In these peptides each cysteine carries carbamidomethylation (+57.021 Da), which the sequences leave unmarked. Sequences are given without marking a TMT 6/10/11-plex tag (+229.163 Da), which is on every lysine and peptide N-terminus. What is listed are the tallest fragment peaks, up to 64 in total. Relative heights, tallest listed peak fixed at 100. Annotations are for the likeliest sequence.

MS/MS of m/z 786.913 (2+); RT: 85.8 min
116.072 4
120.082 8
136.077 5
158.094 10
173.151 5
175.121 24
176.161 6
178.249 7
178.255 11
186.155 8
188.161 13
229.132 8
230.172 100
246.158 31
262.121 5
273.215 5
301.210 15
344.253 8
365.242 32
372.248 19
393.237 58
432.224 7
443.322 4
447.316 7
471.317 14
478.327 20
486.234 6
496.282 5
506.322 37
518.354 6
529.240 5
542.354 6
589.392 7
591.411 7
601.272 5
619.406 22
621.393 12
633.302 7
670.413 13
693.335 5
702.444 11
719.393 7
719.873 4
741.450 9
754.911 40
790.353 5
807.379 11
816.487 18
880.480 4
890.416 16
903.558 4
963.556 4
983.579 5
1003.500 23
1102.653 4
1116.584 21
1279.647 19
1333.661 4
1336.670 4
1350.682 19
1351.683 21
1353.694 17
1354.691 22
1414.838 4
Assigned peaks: y1 at 175.121; y2 at 246.158; y4 at 432.224; y6 at 693.335; y7 at 807.379; b1 at 393.237; b2 at 506.322; b3 at 619.406; b5 at 880.480; y1-NH3 at 158.094; y2-NH3 at 229.132; y5-NH3 at 529.240; y7-NH3 at 790.353; y8-CH4SO at 890.416; y9-CH4SO at 1003.500; y10-CH4SO at 1116.584; b4-CH4SO at 702.444; b5-CH4SO at 816.487; b6-CH4SO at 963.556; a1 at 365.242; a2 at 478.327; a3 at 591.411; precursor-CH4SO^2 at 754.911; immonium F at 120.082; immonium Y at 136.077; whole tag at 230.172
Sequence: YILM(ox)NFNGEAR [99%]
Modifications: oxidation on M4; Matched intensity: 61%; Backbone bonds with an ion: 8 of 10; Source protein: Small ribosomal subunit protein bS6 (rpsF, B8G0J4); Protein positions: 60-70; Protein's organism: Desulfitobacterium hafniense; Peptide ends: one end was not made by the enzyme; Residues whose order the peaks leave open: F6-N7, G8-E9

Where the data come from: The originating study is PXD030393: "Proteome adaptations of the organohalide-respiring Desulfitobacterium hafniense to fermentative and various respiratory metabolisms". The sample was obtained from Desulfitobacterium hafniense DCB-2. Sample conditions: strain: DCB-2; material: cells; extract: OFF-Gel peptide fraction; fraction: 07. enzyme=trypsin. Fragmentation by HCD; spectra measured on Orbitrap Fusion Lumos.